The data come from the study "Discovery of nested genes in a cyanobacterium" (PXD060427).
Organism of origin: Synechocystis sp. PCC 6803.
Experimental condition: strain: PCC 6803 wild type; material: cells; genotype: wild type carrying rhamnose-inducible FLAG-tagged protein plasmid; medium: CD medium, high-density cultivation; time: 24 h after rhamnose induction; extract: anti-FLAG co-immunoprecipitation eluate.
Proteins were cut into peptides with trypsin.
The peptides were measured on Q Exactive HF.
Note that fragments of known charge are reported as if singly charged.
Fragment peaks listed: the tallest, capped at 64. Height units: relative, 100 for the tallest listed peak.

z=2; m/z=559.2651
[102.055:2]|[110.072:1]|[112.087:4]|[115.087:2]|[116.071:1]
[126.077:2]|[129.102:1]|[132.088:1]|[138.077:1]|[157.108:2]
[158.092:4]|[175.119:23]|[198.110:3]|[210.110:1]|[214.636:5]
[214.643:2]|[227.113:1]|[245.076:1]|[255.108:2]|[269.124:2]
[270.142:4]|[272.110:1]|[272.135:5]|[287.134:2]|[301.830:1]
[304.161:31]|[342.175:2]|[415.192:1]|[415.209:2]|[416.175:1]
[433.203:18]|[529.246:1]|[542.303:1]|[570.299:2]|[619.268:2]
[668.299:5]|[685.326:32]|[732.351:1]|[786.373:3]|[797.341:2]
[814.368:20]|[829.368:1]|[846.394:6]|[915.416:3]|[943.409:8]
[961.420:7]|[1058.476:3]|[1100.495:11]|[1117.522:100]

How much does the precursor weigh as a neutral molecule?
1116.516 Da = 2 × (m/z − 1.00728).

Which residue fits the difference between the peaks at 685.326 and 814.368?
The gap equals 129.042 and corresponds to glutamate (E), which has a residue mass of 129.043.

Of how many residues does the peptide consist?
Peptide length = 9 residues.

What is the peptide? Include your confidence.
1. RDNLADEER	99%

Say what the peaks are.
102.055 -> imm. E; 112.087 -> imm. R-NH3; 157.108 -> y1-H2O; 158.092 -> y1-NH3; 175.119 -> y1; 245.076 -> DE internal; 255.108 -> b2-NH3; 272.135 -> b2; 287.134 -> y2-NH3; 304.161 -> y2; 415.192 -> y3-H2O; 416.175 -> y3-NH3; 433.203 -> y3; 542.303 -> a5; 570.299 -> b5; 619.268 -> y5; 668.299 -> b6-NH3; 685.326 -> b6; 732.351 -> y6; 786.373 -> a7; 797.341 -> b7-NH3; 814.368 -> b7; 829.368 -> y7-NH3; 846.394 -> y7; 915.416 -> a8; 943.409 -> b8; 961.420 -> y8; 1117.522 -> prec

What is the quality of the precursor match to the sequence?
The computed m/z is 559.2653; the error is therefore -0.3 ppm.

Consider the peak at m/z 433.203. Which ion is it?
The signal at m/z 433.203 is annotated y3: the last 3 residues (EER), charge 1+.